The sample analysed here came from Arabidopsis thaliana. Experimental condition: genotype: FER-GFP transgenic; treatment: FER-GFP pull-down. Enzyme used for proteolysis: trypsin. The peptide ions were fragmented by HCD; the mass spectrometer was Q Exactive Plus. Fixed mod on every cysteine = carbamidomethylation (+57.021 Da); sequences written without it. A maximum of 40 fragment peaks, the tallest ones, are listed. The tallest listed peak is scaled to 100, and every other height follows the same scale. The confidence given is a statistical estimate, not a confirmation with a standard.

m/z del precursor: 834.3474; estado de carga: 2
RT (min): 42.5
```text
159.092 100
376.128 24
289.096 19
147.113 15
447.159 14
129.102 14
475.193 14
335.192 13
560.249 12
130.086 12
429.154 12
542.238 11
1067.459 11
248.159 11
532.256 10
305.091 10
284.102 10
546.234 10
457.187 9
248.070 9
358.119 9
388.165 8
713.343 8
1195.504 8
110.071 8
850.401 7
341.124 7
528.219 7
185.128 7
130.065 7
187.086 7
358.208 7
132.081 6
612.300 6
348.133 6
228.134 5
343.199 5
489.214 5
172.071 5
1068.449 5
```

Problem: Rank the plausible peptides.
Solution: {"GDWNGAGCHTNYSTK": "confident"}

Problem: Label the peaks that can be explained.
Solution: 159.092 imm W; 289.096 int AGC; 147.113 y1; 129.102 y1-H2O; 335.192 y3; 130.086 y1-NH3; 1067.459 y9; 248.159 y2; 713.343 y6; 1195.504 y11; 110.071 imm H; 850.401 y7; 341.124 b3-H2O; 612.300 y5; 172.071 int NG